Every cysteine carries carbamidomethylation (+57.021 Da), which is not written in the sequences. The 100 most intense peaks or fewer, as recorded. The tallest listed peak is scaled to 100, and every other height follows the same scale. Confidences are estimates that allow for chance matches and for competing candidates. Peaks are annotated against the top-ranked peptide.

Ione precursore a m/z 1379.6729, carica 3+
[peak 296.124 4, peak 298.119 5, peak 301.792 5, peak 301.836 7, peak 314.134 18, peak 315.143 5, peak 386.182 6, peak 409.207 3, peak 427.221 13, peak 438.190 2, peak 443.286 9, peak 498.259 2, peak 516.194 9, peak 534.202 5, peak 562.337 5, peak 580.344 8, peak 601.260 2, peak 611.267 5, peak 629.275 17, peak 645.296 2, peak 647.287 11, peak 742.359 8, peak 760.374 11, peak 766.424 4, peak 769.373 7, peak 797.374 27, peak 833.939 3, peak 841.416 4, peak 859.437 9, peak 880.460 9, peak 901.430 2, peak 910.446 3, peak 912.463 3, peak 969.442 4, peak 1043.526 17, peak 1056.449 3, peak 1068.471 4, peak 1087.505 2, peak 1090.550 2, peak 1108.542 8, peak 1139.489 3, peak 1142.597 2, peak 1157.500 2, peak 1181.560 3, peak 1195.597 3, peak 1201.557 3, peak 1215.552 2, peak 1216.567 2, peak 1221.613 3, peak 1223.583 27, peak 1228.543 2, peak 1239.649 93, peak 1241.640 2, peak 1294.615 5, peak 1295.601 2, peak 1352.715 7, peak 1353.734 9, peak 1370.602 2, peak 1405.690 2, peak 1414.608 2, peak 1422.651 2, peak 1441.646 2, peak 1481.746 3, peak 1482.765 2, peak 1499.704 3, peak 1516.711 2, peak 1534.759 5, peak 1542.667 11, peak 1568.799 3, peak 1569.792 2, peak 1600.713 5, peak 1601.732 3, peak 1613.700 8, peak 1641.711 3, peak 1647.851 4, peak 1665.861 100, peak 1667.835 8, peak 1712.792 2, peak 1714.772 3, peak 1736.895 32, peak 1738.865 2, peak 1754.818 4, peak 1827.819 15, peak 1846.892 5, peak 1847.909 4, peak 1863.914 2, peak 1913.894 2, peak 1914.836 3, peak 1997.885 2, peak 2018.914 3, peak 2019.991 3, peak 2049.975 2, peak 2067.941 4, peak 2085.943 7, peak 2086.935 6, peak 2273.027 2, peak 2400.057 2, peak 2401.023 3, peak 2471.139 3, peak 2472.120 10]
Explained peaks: {"443.286": "y4", "580.344": "y5 +H", "766.424": "y6 +W", "880.460": "y7 +N", "1043.526": "y8 +Y", "1142.597": "y9 +V", "1239.649": "y10 +P", "1568.799": "y13 +SEL", "1665.861": "y14 +P", "1736.895": "y15 +A", "534.202": "b5", "647.287": "b6 +I", "760.374": "b7 +L", "859.437": "b8 +V", "1600.713": "b15", "1714.772": "b17 +GG", "2273.027": "b22", "2472.120": "b24 +QA", "562.337": "y5-H2O", "1647.851": "y14-H2O", "516.194": "b5-H2O", "629.275": "b6-H2O", "742.359": "b7-H2O", "912.463": "b9-H2O", "296.124": "PSE-H2O internal", "314.134": "PSE internal", "315.143": "WQ internal", "386.182": "AWQ internal", "438.190": "NWH internal", "797.374": "PVYNWH internal", "1569.792": "y13 isotope"}
Match: SDTETILVATSDHETGGLSTAWQAPSELPVYNWHPTIL
Posterior probability: 99%
Molecular formula: C185H278N46O62; Calculated mass: 4136.0015 Da; Matched intensity: 60%; Cleavages seen: 17 of 37; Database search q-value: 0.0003; Species: Sordaria macrospora; Termini: one end was not made by the enzyme

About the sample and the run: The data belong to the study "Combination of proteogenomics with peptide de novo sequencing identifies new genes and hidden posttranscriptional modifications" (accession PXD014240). Taxonomy: Sordaria macrospora. Recorded for this sample: strain: R19027 (wild type); genotype: wild type; genome: PRJNA391581; material: mycelium; time: 7 days; medium: BMM liquid medium; method: trypsin digestion, pH 8. Enzymatic digestion was performed using trypsin.